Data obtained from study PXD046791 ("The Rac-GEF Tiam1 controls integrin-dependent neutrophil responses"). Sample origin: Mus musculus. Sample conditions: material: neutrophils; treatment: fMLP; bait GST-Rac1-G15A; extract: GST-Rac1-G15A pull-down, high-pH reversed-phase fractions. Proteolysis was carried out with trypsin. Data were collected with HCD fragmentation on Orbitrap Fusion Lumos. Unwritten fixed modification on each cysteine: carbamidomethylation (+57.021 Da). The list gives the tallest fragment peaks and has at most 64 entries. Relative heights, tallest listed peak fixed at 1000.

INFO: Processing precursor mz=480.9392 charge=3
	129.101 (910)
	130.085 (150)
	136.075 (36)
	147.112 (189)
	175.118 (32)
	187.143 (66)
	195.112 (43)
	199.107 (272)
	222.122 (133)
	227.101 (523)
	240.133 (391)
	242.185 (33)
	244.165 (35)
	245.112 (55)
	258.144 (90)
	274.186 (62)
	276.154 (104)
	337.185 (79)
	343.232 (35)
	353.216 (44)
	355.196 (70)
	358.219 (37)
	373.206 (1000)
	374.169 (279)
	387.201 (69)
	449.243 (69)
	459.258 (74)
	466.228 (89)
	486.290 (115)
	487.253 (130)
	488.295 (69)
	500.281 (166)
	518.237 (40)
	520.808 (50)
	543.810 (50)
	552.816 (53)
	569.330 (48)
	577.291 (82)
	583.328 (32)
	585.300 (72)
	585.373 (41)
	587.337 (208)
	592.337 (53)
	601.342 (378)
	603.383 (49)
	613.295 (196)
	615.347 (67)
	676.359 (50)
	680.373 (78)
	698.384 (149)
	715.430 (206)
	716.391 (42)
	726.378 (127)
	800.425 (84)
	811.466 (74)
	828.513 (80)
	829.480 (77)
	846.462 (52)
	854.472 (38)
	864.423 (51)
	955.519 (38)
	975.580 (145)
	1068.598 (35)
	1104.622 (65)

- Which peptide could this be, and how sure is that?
  [Gln->pyro-Glu]-QKPEFLKTIPEK
Confidence: 99%

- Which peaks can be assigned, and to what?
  {"373.206": "y3", "129.101": "y1-H2O", "227.101": "int(PE)", "240.133": "b2", "601.342": "y10 2+", "374.169": "int(PEF)", "199.107": "int(PE-CO)", "587.337": "y5", "715.430": "y6", "613.295": "b5", "147.112": "y1", "130.085": "y1-NH3", "698.384": "a6", "975.580": "y8", "222.122": "b2-H2O", "487.253": "int(PEFL)", "726.378": "b6", "486.290": "y4", "276.154": "y2", "258.144": "y2-H2O", "466.228": "b4", "828.513": "y7", "337.185": "b3", "585.300": "a5", "355.196": "y3-H2O", "488.295": "y8 2+", "615.347": "int(PEFLK)", "1104.622": "y9", "552.816": "y9 2+", "592.337": "y10-H2O 2+", "543.810": "y9-H2O 2+", "569.330": "y5-H2O", "716.391": "int(PEFLKT)", "854.472": "b7", "955.519": "b8", "358.219": "y6 2+", "1068.598": "b9", "343.232": "int(LKT)", "242.185": "int(LK)", "583.328": "b10 2+"}